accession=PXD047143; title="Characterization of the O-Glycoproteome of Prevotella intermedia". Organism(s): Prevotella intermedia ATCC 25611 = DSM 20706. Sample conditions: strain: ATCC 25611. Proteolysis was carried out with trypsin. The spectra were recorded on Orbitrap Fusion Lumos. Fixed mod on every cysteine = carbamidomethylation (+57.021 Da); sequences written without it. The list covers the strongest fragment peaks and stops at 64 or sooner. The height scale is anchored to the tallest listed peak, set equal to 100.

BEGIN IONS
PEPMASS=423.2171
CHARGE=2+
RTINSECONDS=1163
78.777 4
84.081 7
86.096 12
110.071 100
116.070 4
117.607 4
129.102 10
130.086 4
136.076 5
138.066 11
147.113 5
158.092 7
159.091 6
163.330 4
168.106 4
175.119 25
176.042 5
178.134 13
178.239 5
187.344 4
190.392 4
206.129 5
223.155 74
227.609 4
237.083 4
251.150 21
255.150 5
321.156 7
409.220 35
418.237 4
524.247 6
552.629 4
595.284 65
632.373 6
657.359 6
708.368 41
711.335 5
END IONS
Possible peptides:
1. HIAN(deam)AYR (confidence 0.99)
Chemical formula: C37H56N12O11 | Mass error: +0.6 ppm | Explained intensity: 74% | Bond coverage: 5 of 6
Interpreted peaks: 86.096 imm(L/I), 110.071 imm(H), 136.076 imm(Y), 158.092 y1-NH3, 175.119 y1, 223.155 a2, 251.150 b2, 321.156 y2-NH3, 409.220 y3, 524.247 y4, 595.284 y5, 708.368 y6